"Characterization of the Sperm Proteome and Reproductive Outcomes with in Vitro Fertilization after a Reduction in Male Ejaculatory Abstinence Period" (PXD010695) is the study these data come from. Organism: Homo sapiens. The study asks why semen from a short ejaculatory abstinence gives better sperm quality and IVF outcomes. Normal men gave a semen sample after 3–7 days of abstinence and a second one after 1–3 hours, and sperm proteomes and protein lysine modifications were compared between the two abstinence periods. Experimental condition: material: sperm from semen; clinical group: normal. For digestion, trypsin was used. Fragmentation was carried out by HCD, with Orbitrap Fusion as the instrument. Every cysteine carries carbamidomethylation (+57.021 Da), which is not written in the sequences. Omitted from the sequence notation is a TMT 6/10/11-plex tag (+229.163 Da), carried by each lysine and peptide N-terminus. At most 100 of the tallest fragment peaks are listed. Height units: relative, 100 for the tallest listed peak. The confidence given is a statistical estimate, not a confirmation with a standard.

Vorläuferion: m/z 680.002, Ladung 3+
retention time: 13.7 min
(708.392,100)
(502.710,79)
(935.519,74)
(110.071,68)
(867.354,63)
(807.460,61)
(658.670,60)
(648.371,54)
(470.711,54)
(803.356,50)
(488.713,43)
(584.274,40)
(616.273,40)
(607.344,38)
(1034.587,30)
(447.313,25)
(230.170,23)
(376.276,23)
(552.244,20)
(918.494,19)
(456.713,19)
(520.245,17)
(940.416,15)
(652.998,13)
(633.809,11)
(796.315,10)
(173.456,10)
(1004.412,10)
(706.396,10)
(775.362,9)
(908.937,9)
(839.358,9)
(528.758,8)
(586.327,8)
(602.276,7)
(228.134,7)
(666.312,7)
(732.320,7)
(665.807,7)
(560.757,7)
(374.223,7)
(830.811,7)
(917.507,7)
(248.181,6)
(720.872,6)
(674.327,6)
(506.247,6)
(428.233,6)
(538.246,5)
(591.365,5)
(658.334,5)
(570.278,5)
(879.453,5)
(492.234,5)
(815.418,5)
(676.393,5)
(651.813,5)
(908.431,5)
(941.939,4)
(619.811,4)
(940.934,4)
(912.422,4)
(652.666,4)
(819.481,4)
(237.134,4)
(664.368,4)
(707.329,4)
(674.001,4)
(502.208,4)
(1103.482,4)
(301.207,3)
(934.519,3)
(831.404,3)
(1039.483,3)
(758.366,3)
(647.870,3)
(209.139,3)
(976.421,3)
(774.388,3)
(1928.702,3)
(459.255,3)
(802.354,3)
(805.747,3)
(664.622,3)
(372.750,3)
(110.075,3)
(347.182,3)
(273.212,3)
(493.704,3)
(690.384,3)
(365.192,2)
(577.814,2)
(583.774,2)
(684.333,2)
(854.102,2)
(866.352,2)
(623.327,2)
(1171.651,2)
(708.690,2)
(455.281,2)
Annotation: 376.276 y1 | 447.313 y2 | 607.344 y3 | 708.392 y4 | 807.460 y5 | 935.519 y6 | 1034.587 y7 | 1171.651 y8 | 586.327 y8^2+ | 831.404 y13^2+ | 492.234 b2 | 796.315 b5 | 867.354 b6 | 1004.412 b7 | 502.710 b7^2+ | 1103.482 b8 | 552.244 b8^2+ | 616.273 b9^2+ | 665.807 b10^2+ | 690.384 y4-H2O | 917.507 y6-H2O | 918.494 y6-NH3 | 459.255 y6-H2O^2+ | 577.814 y8-NH3^2+ | 428.233 b2-CH4SO | 732.320 b5-CH4SO | 803.356 b6-CH4SO | 940.416 b7-CH4SO | 493.704 b7-H2O^2+ | 1039.483 b8-CH4SO | 707.329 b11-H2O^2+ | 839.358 a6 | 976.421 a7 | 658.670 p-CH4SO^3+ | 674.001 p-H2O^3+ | 674.327 p-NH3^3+ | 209.139 internal HV-CO | 228.134 internal VQ | 237.134 internal HV | 365.192 internal HVQ | 110.071 immonium H | 230.170 intact tag | 666.312 b10^2+ iso1
Top hit: M[Oxidation]DCSGAHVQVTCAK [99%]
Chemical formula: C77[13C]8H142N22[15N]2O27S3
Calculated monoisotopic mass: 2036.9847 Da
Matched intensity: 66%
Precursor neutral mass: 2036.984 Da
Order not shown by the fragments: C3-G5